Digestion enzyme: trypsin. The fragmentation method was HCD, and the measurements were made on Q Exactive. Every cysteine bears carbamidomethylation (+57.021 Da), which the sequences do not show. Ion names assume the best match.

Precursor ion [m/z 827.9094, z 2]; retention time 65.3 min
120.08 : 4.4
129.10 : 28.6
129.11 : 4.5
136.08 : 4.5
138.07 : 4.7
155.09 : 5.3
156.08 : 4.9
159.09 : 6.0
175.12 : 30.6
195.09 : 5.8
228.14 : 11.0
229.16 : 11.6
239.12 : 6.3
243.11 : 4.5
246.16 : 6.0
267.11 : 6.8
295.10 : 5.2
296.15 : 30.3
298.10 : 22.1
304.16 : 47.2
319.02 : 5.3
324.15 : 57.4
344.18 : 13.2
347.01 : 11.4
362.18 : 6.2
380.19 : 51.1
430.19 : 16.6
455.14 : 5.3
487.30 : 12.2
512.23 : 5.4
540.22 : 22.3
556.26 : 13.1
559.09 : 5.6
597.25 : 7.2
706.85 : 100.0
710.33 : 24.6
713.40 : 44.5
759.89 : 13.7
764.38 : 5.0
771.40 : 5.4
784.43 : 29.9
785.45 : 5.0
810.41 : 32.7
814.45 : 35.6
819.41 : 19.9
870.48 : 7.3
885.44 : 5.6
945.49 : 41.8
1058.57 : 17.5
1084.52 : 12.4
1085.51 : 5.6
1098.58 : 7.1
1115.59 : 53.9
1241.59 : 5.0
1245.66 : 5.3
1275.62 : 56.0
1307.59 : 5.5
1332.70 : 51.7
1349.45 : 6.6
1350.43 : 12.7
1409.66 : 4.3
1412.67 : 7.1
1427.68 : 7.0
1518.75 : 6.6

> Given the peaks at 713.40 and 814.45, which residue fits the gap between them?
For a gap of 101.05, the match is threonine (T), with residue mass 101.05.

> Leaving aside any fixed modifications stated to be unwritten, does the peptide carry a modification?
No, nothing to report.

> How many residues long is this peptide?
Length: 14 residues.

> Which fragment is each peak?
[(175.12, "y1 +R"), (246.16, "y2 +A"), (487.30, "y4 +QI"), (713.40, "y6 +PE"), (814.45, "y7 +T"), (945.49, "y8 +M"), (1058.57, "y9 +L"), (1115.59, "y10 +G"), (1275.62, "y11 +C"), (1412.67, "y12 +H"), (706.85, "y12^2"), (380.19, "b3 +IEH"), (540.22, "b4 +C"), (597.25, "b5 +G"), (710.33, "b6 +L"), (1409.66, "b12"), (1098.58, "y10-NH3"), (362.18, "b3-H2O"), (512.23, "a4"), (239.12, "internal EH-CO"), (267.11, "internal EH"), (298.10, "internal HC")]

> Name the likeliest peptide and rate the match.
IEHCGLMTPEQIAR - 0.99